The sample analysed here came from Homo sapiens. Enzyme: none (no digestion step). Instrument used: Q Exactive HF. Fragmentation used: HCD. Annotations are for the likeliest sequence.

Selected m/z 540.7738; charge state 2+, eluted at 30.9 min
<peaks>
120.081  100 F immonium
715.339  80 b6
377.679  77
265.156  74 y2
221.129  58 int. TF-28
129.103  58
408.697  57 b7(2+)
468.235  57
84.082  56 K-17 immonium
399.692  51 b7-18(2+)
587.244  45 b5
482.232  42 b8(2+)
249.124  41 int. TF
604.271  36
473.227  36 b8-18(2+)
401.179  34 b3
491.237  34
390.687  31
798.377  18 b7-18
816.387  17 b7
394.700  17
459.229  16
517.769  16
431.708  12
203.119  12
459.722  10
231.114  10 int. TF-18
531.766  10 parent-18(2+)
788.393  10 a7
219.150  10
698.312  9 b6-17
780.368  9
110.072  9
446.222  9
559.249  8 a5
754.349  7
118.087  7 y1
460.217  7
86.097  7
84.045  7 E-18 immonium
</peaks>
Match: REDGEKTFV (confidence 99%)
Modifications: none
Theoretical neutral mass: 1079.5247 Da
Intensity explained: 64%
Precursor neutral mass: 1079.533 Da
Order taken from the database: R1-D3, G4-E5